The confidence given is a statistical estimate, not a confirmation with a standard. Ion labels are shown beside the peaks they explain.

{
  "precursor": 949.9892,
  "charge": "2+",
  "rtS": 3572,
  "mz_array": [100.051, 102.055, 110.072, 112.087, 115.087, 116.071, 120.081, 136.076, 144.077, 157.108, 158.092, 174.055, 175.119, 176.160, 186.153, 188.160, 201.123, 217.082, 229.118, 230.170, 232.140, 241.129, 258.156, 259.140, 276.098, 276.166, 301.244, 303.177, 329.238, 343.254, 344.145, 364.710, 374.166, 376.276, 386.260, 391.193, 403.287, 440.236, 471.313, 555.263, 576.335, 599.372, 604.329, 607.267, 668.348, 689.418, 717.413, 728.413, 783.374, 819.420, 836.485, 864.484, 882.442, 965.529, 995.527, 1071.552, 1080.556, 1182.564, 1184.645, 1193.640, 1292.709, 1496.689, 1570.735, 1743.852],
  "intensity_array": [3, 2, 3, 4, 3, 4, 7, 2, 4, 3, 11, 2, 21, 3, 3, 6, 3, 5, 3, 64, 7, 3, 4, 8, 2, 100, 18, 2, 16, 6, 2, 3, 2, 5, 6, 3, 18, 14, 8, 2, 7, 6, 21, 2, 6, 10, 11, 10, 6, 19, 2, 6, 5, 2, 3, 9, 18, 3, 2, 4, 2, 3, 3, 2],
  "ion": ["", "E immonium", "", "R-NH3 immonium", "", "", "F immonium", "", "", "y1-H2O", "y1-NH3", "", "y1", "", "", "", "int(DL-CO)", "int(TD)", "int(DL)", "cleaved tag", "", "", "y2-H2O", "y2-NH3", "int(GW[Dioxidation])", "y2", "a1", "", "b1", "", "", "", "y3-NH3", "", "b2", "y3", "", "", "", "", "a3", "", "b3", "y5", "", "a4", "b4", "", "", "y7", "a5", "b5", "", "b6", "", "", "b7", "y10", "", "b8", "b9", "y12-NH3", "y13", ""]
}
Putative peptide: [TMT6plex]-VGW[Dioxidation]IFTDLVSEDTR
Certainty: 0.90
PTMs: a TMT 6/10/11-plex tag on the N-terminus and dioxidation on W3
Elemental formula: C82[13C]4H132N19[15N]O28
Calculated mass: 1897.9624 Da
Precursor mass error: +0.7 ppm
Intensity explained: 72%
Backbone bonds with an ion: 12 of 13
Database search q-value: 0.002
Source protein: Nuclear protein localization protein 4 homolog (Nploc4, P60670)
Species: Mus musculus
Precursor neutral mass: 1897.964 Da

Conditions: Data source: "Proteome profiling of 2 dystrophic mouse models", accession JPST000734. The origin of the sample is Mus musculus. Sample details: strain: C57BL/6 background; material: tibialis anterior muscle; health: mixed: healthy and Duchenne muscular dystrophy models; time: 16 weeks of age; multiplexed genotypes: wild type, mdx, mdx52 (3 mice each); fraction: IEF fraction 17. The proteins had been digested by trypsin. Run on Q Exactive, fragmented with HCD.